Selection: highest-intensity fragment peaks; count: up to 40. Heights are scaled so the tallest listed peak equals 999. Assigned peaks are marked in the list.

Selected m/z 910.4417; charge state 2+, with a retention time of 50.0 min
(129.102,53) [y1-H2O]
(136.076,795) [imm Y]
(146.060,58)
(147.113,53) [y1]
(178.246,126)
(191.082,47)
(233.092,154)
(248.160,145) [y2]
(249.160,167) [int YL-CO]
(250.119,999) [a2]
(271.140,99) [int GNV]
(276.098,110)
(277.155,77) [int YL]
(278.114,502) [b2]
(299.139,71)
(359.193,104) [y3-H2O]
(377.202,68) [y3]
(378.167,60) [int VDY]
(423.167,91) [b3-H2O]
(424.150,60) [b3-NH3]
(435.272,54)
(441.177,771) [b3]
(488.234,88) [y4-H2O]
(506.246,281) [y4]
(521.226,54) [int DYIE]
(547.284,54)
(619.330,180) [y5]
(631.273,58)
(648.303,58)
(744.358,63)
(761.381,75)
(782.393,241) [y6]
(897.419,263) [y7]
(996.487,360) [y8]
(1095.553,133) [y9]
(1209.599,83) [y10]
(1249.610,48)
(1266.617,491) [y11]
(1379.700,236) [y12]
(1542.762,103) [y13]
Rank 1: NYYLGNVVDYIEETK (confidence 0.99)
PTMs: none; Formula: C83H122N18O28; Calculated mass: 1818.8676 Da; Precursor mass error: +0.7 ppm; Intensity explained: 87%; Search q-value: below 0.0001; Residues whose order the peaks leave open: N1-Y2

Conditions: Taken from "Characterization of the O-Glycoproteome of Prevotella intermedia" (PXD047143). The sample is from Prevotella intermedia ATCC 25611 = DSM 20706. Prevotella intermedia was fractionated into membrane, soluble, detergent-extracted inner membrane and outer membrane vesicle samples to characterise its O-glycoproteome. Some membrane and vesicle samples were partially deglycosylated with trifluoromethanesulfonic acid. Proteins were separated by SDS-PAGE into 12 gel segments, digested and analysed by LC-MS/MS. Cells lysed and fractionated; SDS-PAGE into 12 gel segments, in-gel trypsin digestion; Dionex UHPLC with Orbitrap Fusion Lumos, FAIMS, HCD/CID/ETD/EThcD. Experimental condition: strain: ATCC 25611. For digestion, trypsin was used. For these measurements the instrument was Orbitrap Fusion Lumos.